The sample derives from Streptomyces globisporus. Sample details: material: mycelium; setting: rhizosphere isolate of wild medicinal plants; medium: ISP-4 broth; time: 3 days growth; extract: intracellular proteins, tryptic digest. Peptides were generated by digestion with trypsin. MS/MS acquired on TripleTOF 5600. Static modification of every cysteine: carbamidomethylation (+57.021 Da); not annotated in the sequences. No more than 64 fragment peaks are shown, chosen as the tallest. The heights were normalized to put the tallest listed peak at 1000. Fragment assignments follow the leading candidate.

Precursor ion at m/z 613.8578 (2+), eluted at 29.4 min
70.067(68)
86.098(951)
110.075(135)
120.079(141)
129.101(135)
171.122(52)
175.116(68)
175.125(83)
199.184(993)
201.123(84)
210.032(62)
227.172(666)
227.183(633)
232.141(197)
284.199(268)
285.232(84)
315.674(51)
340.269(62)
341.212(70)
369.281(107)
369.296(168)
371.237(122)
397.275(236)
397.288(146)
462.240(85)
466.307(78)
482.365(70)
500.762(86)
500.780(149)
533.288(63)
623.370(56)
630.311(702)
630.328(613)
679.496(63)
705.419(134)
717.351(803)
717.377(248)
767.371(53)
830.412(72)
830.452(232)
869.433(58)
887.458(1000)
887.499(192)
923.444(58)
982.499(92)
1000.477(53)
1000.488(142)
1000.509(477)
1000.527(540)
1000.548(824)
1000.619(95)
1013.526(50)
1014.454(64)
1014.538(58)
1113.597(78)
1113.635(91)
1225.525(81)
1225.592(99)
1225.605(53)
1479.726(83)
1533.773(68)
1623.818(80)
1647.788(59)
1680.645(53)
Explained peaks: 175.116: y1+; 232.141: y2+; 630.328: y6+; 717.351: y7+; 830.452: y8+; 887.458: y9+; 1000.548: y10+; 500.780: y10++; 1113.635: y11+; 227.172: b2+; 397.275: b4+; 869.433: y9-H2O+; 199.184: a2+; 201.123: internal-LS; 284.199: internal-LLG; 70.067: Imm-P; 86.098: Imm-L/I
Likeliest peptide: ILLGLSPATEGR
Probability correct: 0.99
Next best: none
Modified residues: none
Molecular formula: C54H95N15O17
Theoretical neutral mass: 1225.7030 Da
Mass error: -1.6 ppm
Bond coverage: 8 of 11
Measured neutral mass: 1225.701 Da
Residues the ladder does not order: P7-E10